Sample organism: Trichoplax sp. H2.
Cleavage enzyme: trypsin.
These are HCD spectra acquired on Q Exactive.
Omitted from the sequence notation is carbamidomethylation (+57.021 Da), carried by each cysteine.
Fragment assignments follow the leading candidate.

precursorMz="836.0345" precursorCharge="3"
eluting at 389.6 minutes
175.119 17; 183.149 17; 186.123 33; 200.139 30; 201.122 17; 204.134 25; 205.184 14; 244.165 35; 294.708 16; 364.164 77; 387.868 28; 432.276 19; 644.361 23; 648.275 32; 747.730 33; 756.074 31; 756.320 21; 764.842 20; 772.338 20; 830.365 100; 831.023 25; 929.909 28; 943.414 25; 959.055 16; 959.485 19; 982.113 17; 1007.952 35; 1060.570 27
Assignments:
  204.134 y2 +GK
  364.164 y3 +C
  772.338 y12^2+
  929.909 y15^2+ +ISD
  648.275 b5
  943.414 b15^2+
  1007.952 b16^2+ +E
  186.123 y2-H2O
  830.365 parent-NH3^3+
  201.122 internal-IS
Suggested sequence: NFRDDISDDEFRDLFEQCGK
Confidence in the match: highly likely, 90%
PTMs: only the fixed ones
Formula: C106H156N30O39S
Precursor mass error: -2.0 ppm
Backbone bonds with an ion: 6 of 19
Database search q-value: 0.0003
Measured neutral mass: 2505.082 Da
Order not shown by the fragments: N1-D5, I6-D8, D9-F15, G19-K20